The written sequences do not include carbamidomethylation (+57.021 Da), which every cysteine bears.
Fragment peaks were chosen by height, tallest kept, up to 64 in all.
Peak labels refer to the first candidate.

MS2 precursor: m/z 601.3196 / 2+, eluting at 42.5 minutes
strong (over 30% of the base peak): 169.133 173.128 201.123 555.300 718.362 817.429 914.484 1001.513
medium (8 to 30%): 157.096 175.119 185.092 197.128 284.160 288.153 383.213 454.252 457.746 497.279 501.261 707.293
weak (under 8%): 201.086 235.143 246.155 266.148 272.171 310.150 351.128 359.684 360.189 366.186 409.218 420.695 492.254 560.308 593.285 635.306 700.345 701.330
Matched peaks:
175.119	y1
246.155	y2
383.213	y3
454.252	y4
555.300	y5
718.362	y6
359.684	y6 2+
817.429	y7
409.218	y7 2+
914.484	y8
457.746	y8 2+
1001.513	y9
501.261	y9 2+
201.123	b2
288.153	b3
366.186	y3-NH3
700.345	y6-H2O
701.330	y6-NH3
492.254	y9-H2O 2+
173.128	a2
157.096	internal-SP-CO
169.133	internal-PV-CO
185.092	internal-SP
197.128	internal-PV
266.148	internal-VSP-H2O
284.160	internal-VSP
310.150	internal-TAH
360.189	internal-PVY
Possible peptides:
1. TVSPVYTAHAR | very strong
Chemical formula: C53H84N16O16
Order taken from the database: T1-V2

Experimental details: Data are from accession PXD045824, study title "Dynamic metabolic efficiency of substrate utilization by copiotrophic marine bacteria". The study's record names Alteromonas macleodii and Ruegeria pomeroyi DSS-3. The peptides result from digestion with trypsin. The instrument in this experiment was Orbitrap Fusion.